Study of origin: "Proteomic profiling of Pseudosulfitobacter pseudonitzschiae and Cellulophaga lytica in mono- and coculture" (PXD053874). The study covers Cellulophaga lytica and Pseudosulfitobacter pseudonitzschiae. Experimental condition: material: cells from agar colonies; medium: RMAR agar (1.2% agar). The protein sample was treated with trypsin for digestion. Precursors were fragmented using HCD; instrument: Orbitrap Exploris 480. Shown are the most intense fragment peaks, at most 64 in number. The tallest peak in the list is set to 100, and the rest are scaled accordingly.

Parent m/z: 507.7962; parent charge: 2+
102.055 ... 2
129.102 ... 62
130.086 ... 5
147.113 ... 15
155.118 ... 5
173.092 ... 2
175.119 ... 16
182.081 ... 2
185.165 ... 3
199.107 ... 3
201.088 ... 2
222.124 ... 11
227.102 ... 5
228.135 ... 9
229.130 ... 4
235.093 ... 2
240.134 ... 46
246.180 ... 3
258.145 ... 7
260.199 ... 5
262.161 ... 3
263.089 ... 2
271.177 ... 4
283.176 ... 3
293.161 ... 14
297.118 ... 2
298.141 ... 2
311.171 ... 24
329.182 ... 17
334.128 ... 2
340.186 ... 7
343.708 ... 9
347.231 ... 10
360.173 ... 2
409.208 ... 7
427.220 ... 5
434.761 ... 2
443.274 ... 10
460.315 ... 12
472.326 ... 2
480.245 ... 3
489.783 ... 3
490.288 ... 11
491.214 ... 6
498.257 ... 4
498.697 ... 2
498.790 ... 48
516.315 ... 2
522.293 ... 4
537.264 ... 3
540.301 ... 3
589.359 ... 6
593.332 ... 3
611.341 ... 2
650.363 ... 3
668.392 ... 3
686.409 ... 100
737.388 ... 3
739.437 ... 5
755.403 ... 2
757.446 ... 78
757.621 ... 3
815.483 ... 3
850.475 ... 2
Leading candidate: EKAPELSIK (high)
Molecular formula: C45H79N11O15 | Calculated monoisotopic mass: 1013.5757 Da | Mass error: +2.1 ppm | Share of listed intensity explained: 79% | Backbone bonds with an ion: 8 of 8 | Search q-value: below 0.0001 | Protein match: Alkyl hydroperoxide reductase/ Thiol specific antioxidant/ Mal allergen (Celly_2836, F0RBK3) | Protein positions: 6-14 | Organism: Cellulophaga lytica | Order taken from the database: none
Interpreted peaks: a1 = 102.055, y1-H2O = 129.102, y1-NH3 = 130.086, y1 = 147.113, internal PE-CO = 199.107, internal PE = 227.102, b2-H2O = 240.134, b2 = 258.145, y2 = 260.199, internal APE = 298.141, b3-H2O = 311.171, b3 = 329.182, internal PEL = 340.186, y6 2+ = 343.708, y3 = 347.231, b4-NH3 = 409.208, internal PELS = 427.220, y8-NH3 2+ = 434.761, y8 2+ = 443.274, y4 = 460.315, p-H2O 2+ = 498.790, b5-H2O = 537.264, internal PELSI = 540.301, y5 = 589.359, y6-H2O = 668.392, y6 = 686.409, b7-H2O = 737.388, y7-H2O = 739.437, b7 = 755.403, y7 = 757.446, b8-H2O = 850.475